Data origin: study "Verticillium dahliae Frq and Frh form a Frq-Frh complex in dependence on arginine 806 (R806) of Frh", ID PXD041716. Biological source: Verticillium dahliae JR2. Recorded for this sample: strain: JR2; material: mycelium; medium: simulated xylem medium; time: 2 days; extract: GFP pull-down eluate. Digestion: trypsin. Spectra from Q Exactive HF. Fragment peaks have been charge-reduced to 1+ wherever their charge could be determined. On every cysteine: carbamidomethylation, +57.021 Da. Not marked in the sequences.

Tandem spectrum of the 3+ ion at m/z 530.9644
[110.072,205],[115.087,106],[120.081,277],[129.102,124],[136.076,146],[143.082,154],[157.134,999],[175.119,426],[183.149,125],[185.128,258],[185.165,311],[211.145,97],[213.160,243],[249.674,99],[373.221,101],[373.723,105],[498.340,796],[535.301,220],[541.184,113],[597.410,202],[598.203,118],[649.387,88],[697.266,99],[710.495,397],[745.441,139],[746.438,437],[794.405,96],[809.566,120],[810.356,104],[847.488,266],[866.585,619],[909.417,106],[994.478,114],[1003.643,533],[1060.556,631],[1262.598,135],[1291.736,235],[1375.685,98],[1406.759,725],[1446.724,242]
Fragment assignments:
175.12 → y1 +R
498.34 → y4 +PLL
249.67 → y4^2
597.41 → y5 +V
710.50 → y6 +L
809.57 → y7 +V
866.59 → y8 +G
1003.64 → y9 +H
1291.74 → y12 +CGA
1406.76 → y13 +D
185.13 → b2 +AL
994.48 → b10
157.13 → a2
183.15 → internal PL-CO
185.17 → internal VL-CO
211.15 → internal PL
213.16 → internal VL
110.07 → Imm-H
Peptide: ALDCGAHGVLVPLLR (high)
Mods: only the fixed ones
Molecular formula: C70H119N21O19S
Theoretical neutral mass: 1589.8712 Da
Precursor mass error: +0.1 ppm
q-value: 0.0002